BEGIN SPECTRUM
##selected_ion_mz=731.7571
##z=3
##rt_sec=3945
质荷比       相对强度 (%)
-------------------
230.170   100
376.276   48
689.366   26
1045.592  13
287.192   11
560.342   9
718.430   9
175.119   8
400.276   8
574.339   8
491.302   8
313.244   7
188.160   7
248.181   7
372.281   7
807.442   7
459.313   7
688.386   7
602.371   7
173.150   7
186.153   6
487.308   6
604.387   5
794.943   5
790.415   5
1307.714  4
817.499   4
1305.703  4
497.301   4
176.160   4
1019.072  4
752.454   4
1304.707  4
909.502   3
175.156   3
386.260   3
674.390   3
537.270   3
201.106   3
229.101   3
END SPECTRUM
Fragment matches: y1+ (376.276); y2+ (491.302); y3+ (604.387); y4+ (718.430); y5+ (817.499); y7+ (1045.592); y9++ (752.454); b1+ (287.192); b2+ (400.276); b3+ (487.308); b4+ (574.339); b5+ (689.366); b6+ (790.415); b9++ (688.386); b11++ (794.943); a2+ (372.281); a3+ (459.313); int. PM-CO (201.106); int. PM (229.101); cleaved tag (230.170)
Call: [TMT6plex]-GLSSDTK[TMT6plex]PMVNLDK[TMT6plex] picked at isotope +1
Reliability: probable
Modified residues: a TMT 6/10/11-plex tag on the N-terminus, a TMT 6/10/11-plex tag on K7 and a TMT 6/10/11-plex tag on K14 | Molecular formula: C87[13C]12H169N20[15N]3O29S | Monoisotopic mass: 2191.2491 Da | Intensity explained: 73%

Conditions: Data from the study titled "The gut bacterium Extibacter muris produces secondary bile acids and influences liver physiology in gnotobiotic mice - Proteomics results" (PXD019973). The sample derives from Mus musculus. Sample conditions: material: liver. Cleavage enzyme: trypsin. These spectra were measured on Q Exactive HF.